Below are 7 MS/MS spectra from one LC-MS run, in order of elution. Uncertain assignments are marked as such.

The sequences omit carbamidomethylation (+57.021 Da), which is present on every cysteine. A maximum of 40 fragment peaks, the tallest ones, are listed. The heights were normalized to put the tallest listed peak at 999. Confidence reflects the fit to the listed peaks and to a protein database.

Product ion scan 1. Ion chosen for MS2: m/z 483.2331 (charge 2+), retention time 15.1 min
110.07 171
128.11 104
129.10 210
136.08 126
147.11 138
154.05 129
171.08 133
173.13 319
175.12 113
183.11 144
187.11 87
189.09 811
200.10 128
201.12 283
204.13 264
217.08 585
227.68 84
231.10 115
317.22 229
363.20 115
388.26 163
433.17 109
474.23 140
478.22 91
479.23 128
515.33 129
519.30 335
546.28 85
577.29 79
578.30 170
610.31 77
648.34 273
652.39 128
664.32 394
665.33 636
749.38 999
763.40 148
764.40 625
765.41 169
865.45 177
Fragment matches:
749.38,y7
189.09,a2
217.08,b2
519.30,y5
648.34,y6
204.13,y2
317.22,y3
129.10,y1-H2O
388.26,y4
474.23,precursor-H2O²⁺
147.11,y1
231.10,int(ET)
433.17,int(TEMA)
187.11,y2-NH3
Putative peptide: SETEMALGK, secure
Elemental formula: C39H68N10O16S
Cleavages seen: 7 of 8
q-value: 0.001
Source protein: Microtubule-associated protein 4 (MAP4, P27816)
Termini: one end was not made by the enzyme

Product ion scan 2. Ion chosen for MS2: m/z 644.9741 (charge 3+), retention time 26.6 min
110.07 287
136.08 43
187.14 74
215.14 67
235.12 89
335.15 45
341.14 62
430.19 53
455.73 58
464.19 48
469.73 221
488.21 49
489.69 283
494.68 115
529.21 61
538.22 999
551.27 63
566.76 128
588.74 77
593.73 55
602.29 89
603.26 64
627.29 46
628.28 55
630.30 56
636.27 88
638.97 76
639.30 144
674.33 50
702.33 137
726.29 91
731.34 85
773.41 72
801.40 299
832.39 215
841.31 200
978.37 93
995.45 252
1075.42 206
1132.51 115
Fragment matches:
801.40,b7
110.07,immonium H
995.45,y9
469.73,b8²⁺
832.39,y8
639.30,precursor-NH3³⁺
702.33,b6
566.76,y10²⁺
1132.51,y10
731.34,y7
638.97,precursor-H2O³⁺
773.41,a7
603.26,b5
551.27,b9²⁺
630.30,b11²⁺
430.19,y4
136.08,immonium Y
Putative peptide: RGQTCVVHYTGMLED[-18.0106]GK, uncertain / RGQTCVVHYTGMLE[-18.0106]DGK, outside chance
Source protein: Peptidyl-prolyl cis-trans isomerase FKBP1A (FKBP1A, P62942)

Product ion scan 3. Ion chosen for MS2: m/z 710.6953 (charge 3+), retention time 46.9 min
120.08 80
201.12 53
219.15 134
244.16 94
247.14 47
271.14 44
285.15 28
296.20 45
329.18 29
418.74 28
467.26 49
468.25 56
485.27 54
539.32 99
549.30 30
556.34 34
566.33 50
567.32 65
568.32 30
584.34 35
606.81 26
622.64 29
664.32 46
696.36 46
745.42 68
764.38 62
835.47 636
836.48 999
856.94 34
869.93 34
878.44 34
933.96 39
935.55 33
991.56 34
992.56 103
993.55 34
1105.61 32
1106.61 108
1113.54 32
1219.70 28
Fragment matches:
219.15,a2
244.16,y2
120.08,immonium F
745.42,y7
764.38,y14²⁺
247.14,b2
664.32,y12²⁺
933.96,y17-NH3²⁺
869.93,y16-NH3²⁺
878.44,y16²⁺
1113.54,y10
606.81,y11²⁺
Putative peptide: FVQGK[+43.0058]SIDVACHPGYALPK, uncertain

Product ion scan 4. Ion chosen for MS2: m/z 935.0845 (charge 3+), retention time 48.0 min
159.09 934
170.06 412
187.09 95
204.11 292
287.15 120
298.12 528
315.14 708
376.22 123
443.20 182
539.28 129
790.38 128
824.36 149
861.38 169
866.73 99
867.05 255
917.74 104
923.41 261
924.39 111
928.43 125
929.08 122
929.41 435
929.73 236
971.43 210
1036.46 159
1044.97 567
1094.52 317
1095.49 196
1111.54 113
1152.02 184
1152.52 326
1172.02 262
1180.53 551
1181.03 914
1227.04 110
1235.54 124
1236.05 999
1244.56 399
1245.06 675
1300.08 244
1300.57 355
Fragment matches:
1236.05,y21-H2O²⁺
159.09,immonium W
1181.03,y20²⁺ M+1
315.14,b2
1245.06,y21²⁺
1044.97,y17²⁺
1180.53,y20²⁺
298.12,b2-NH3
929.41,precursor-NH3³⁺
1300.57,y22-NH3²⁺
1152.52,y19²⁺ M+1
1094.52,y18²⁺
1172.02,y20-NH3²⁺
1300.08,y22-H2O²⁺
971.43,y16²⁺
1152.02,y19²⁺
1036.46,y17-NH3²⁺
539.28,y4
790.38,y6
376.22,y3
929.08,precursor-H2O³⁺
287.15,a2
1111.54,y9
Putative peptide: WQEGN[+0.9840]VFSCSVMHEALHNHYTQK, favoured / WQEGNVFSCSVMHEALHNHYTQK at M+1, outside chance
Source protein: Immunoglobulin heavy constant gamma 4 (IGHG4, P01861)

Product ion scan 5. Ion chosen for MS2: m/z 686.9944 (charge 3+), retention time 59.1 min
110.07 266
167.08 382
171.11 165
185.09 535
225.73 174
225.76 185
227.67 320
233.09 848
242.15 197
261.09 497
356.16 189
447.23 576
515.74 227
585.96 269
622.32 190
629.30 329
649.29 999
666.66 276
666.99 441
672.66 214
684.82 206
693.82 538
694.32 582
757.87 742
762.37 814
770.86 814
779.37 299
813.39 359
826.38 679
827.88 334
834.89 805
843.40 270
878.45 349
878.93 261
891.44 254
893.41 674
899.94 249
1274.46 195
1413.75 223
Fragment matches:
649.29,y6
233.09,a2
762.37,y7
770.86,y13-NH3²⁺
834.89,y14-NH3²⁺
893.41,y8
694.32,y12²⁺ M+1
447.23,y4
693.82,y12²⁺
261.09,b2
629.30,y11²⁺
779.37,y13²⁺
843.40,y14²⁺
110.07,immonium H
891.44,y15-NH3²⁺
899.94,y15²⁺
515.74,y9²⁺
684.82,y12-H2O²⁺
242.15,int(LQ)
356.16,b3-H2O
Putative peptide: EMLQK[+43.0058]ELNHMLSDTGNR, probable
Elemental formula: C83H139N27O30S2
Cleavages seen: 10 of 16
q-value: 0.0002
Source protein: Protein S100-A16 (S100A16, Q96FQ6)

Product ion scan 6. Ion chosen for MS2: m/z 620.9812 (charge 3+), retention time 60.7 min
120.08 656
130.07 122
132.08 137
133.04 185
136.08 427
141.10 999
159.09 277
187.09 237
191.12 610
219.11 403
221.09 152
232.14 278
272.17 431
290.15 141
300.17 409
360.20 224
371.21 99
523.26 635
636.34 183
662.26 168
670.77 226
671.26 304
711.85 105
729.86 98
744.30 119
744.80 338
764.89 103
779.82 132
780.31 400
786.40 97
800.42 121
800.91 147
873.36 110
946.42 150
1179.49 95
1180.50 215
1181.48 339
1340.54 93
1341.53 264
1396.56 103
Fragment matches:
120.08,immonium F
191.12,a2
219.11,b2
159.09,immonium W
133.04,immonium C(cam)
946.42,y7
290.15,b3
764.89,b13²⁺
729.86,y11²⁺
786.40,y12²⁺
Putative peptide: AFALEVIK[+43.0058]STHQCWK, outside chance

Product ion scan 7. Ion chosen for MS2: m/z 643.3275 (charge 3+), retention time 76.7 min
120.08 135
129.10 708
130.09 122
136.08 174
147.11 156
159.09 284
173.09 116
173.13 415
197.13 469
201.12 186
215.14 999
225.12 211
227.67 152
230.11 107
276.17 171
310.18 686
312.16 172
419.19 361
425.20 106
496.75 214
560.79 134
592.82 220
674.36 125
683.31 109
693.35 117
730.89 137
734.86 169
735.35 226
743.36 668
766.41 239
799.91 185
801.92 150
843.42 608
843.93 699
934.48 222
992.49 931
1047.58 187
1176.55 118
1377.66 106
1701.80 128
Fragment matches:
215.14,a2
992.49,y8
129.10,y1-H2O
843.93,y13²⁺ M+1
310.18,y2
743.36,y11²⁺
843.42,y13²⁺
173.13,int(IS-CO)
419.19,int(SLW[+31.9898])
159.09,immonium W
766.41,y6
496.75,y8²⁺
225.12,b2-H2O
201.12,int(IS)
799.91,y12²⁺
136.08,immonium Y
312.16,b3-H2O
276.17,int(FK)
734.86,y11-NH3²⁺
147.11,y1
120.08,immonium F
560.79,y9²⁺
130.09,y1-NH3
425.20,y3
Putative peptide: EISLW[+31.9898]FKPEELVDYK, probable
Elemental formula: C91H134N18O28
Cleavages seen: 9 of 14
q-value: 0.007
Source protein: Nucleoside diphosphate kinase B (NME2, P22392)

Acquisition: The sample was sourced from Homo sapiens. Experimental condition: material: colon biopsy tissue; clinical group: severe ulcerative colitis; treatment: none (no infliximab history). Digestion enzyme: trypsin. Setup: Orbitrap Exploris 480, HCD.